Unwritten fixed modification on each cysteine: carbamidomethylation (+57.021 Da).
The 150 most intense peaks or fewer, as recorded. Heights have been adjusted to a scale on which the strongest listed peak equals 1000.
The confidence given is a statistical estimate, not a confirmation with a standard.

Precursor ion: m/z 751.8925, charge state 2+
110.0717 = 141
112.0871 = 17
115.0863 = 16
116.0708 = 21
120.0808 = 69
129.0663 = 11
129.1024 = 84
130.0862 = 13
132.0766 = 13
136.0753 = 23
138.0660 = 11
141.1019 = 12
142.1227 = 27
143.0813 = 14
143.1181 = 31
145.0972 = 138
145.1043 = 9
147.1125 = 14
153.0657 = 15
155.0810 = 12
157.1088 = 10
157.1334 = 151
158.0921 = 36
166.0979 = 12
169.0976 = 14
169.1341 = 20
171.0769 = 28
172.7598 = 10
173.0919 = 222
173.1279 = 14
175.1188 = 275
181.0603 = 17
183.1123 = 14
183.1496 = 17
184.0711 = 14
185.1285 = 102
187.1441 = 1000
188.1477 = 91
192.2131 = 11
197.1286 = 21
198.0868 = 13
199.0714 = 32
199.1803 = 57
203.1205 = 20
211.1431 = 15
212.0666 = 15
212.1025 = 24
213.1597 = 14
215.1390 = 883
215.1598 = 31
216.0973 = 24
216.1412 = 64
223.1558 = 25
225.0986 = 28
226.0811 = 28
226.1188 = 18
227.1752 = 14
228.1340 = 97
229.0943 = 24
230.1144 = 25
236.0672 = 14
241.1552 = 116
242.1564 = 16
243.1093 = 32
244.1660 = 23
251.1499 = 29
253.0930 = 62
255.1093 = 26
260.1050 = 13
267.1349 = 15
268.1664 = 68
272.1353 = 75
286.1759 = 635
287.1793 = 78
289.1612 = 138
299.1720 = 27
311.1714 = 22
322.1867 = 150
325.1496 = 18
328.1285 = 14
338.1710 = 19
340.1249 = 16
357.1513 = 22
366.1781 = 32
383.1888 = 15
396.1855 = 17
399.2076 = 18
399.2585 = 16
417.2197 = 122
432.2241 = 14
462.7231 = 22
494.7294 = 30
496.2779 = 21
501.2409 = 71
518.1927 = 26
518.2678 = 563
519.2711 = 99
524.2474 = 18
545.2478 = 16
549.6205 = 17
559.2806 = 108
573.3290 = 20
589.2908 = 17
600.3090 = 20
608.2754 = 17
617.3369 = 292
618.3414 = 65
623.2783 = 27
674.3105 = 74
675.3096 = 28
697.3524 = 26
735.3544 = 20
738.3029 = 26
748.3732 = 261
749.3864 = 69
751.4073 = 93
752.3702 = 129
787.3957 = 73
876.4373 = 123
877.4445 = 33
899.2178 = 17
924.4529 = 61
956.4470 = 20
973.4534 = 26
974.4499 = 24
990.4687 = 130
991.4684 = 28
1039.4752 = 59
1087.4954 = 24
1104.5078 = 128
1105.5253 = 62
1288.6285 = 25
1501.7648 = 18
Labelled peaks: 175.1188 y1, 289.1612 y2, 417.2197 y3, 518.2678 y4, 617.3369 y5, 748.3732 y6, 876.4373 y7, 990.4687 y8, 1104.5078 y9, 1288.6285 y11, 215.1390 b2, 286.1759 b3, 399.2585 b4, 157.1088 y1-H2O, 158.0921 y1-NH3, 272.1353 y2-NH3, 399.2076 y3-H2O, 501.2409 y4-NH3, 600.3090 y5-NH3, 366.1781 y6-NH3 2+, 973.4534 y8-NH3, 1087.4954 y9-NH3, 197.1286 b2-H2O, 268.1664 b3-H2O, 496.2779 b5-NH3, 187.1441 a2, 157.1334 int. LA-CO, 185.1285 int. LA, 212.1025 int. TQ-H2O, 228.1340 int. LN, 229.0943 int. NN, 230.1144 int. TQ, 243.1093 int. NQ, 260.1050 int. QM, 299.1720 int. ALN, 357.1513 int. NNQ, 112.0871 immonium R-NH3, 188.1477 a2 13C, 216.1412 b2 13C, 287.1793 b3 13C, 519.2711 y4 13C, 618.3414 y5 13C, 877.4445 y7 13C, 974.4499 y8-NH3 13C, 991.4684 y8 13C
Plausible peptides:
1. TLALNNQMVTQNR - 99%
Precursor mass error: +2.2 ppm
Explained intensity: 66%
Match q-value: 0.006
Protein match: DNA repair protein RAD52 homolog (RAD52, P43351)
Position in protein: 357-369
Species: Homo sapiens
Observed mass: 1501.770 Da
Termini: one end was not made by the enzyme
Order taken from the database: T1-L2

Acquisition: Derived from Homo sapiens. Conditions of this sample: strain: HEK293T; material: cells; treatment: RAD52-FLAG bait; extract: anti-FLAG immunoprecipitation. The digesting enzyme was trypsin. Fragmentation was carried out by HCD, with Q Exactive as the instrument.